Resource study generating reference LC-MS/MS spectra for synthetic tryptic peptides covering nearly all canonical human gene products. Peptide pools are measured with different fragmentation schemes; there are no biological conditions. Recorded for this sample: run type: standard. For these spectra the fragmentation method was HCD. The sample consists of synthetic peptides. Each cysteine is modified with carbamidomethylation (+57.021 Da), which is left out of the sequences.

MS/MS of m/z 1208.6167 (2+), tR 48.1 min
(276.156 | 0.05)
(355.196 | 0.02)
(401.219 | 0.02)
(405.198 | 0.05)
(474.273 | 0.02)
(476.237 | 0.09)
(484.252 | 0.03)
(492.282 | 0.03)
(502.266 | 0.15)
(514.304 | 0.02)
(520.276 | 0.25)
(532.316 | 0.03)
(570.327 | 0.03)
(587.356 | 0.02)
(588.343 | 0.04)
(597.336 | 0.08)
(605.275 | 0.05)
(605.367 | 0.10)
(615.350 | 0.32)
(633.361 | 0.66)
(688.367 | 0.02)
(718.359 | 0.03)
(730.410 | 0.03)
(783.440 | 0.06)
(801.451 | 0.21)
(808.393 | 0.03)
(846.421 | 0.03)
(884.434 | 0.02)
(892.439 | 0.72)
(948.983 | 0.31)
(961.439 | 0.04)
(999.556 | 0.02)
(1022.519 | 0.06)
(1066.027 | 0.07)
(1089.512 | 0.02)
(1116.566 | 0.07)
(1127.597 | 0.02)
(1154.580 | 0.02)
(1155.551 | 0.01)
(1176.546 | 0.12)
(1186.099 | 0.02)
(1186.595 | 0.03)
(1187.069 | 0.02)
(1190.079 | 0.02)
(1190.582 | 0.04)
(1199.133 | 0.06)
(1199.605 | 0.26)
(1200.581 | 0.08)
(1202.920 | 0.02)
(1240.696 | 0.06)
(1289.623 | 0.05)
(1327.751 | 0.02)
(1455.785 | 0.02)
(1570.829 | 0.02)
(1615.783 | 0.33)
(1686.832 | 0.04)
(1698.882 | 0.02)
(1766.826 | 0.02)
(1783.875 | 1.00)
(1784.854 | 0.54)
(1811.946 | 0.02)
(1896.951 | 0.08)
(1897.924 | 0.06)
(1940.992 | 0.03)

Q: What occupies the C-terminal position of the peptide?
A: K, that is, lysine.

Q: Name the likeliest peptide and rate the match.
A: ALTSFLPAPTQLSQDQLEAEEK - confident, 99%

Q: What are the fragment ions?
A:
y16: 1783.875
y16²⁺: 892.439
b6: 633.361
y14: 1615.783
b6-H2O: 615.350
y17²⁺: 948.983
parent-H2O²⁺: 1199.605
b5: 520.276
b8: 801.451
b5-H2O: 502.266
y10: 1176.546
a6: 605.367
y4: 476.237
y17: 1896.951
y20²⁺: 1116.566
y19²⁺: 1066.027
y18²⁺: 1022.519
b12: 1240.696
b8-H2O: 783.440
y2: 276.156
y3: 405.198
y5: 605.275
y11: 1289.623
y8: 961.439
y15: 1686.832
a5: 492.282
y7: 846.421
b7: 730.410
y6: 718.359
b18: 1940.992
y14²⁺: 808.393
y9: 1089.512
b11: 1127.597
b14: 1455.785
b17: 1811.946
b4-H2O: 355.196
b16: 1698.882
b10: 999.556
b15: 1570.829
y16-NH3: 1766.826
b13: 1327.751

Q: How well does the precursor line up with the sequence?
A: Theory gives m/z 1208.6157; the error is then +0.8 ppm.

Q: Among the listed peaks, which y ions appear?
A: y2, y3, y4, y5, y6, y7, y8, y9, y10, y11, y14, y15, y16, y17, y18, y19 and y20.

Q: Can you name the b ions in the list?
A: b5, b6, b7, b8, b10, b11, b12, b13, b14, b15, b16, b17 and b18.